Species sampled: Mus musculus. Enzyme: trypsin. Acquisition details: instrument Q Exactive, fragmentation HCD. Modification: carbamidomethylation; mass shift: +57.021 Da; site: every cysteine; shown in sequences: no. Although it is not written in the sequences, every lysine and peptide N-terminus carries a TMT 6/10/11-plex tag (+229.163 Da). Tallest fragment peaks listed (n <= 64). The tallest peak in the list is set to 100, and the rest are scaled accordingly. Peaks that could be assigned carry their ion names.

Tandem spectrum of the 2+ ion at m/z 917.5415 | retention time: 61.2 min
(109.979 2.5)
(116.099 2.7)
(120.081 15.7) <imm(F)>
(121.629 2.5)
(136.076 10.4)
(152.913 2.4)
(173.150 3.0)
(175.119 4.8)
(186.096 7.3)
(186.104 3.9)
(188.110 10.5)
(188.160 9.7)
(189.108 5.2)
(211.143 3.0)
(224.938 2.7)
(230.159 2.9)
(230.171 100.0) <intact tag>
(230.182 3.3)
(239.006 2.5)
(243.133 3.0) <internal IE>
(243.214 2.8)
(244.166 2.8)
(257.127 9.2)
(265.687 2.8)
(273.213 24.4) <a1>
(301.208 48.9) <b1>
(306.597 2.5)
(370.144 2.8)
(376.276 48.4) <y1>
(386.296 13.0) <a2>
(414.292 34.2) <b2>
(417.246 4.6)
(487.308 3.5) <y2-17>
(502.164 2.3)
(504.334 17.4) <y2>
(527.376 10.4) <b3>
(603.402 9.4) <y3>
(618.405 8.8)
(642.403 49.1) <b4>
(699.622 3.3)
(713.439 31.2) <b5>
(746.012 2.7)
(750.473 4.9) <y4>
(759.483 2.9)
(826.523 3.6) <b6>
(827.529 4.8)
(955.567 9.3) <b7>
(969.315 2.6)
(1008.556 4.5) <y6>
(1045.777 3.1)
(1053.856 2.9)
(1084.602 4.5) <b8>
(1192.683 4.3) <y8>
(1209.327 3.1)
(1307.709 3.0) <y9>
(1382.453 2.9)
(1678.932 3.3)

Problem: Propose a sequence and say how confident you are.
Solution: AIIDAIEEFVQK
Confidence: very high